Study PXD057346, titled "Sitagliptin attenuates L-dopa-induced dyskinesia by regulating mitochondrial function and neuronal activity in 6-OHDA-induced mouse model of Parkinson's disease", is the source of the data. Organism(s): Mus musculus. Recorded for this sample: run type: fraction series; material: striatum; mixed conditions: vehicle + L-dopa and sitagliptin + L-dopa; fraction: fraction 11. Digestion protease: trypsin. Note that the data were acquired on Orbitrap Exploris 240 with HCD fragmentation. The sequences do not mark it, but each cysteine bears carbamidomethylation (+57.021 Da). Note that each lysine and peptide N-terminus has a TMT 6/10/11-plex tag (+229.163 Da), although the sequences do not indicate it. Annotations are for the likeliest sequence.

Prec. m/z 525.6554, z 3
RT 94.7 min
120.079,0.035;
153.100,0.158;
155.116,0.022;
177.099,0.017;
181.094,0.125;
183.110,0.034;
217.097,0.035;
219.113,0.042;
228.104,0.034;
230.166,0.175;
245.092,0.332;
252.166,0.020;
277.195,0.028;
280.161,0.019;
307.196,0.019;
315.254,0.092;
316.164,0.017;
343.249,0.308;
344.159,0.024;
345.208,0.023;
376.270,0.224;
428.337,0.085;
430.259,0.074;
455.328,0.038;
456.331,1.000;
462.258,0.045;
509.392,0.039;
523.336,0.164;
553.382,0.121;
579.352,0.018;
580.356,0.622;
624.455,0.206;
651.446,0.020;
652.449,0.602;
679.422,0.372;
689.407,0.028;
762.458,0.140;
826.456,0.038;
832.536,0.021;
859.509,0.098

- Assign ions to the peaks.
  120.079 → F immonium
217.097 → internal PM(ox)-CO
230.166 → tag ion
245.092 → internal PM(ox)
315.254 → a1
343.249 → b1
344.159 → internal VPM(ox)
376.270 → y1
428.337 → a2
430.259 → y6-CH4SO++
456.331 → b2
462.258 → y6++
523.336 → y2
553.382 → b3
580.356 → y3
624.455 → a4
652.449 → b4
679.422 → y4
762.458 → y5-CH4SO
826.456 → y5
832.536 → b6-CH4SO
859.509 → y6-CH4SO

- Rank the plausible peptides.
  LIPVPM(ox)VGFK (very high)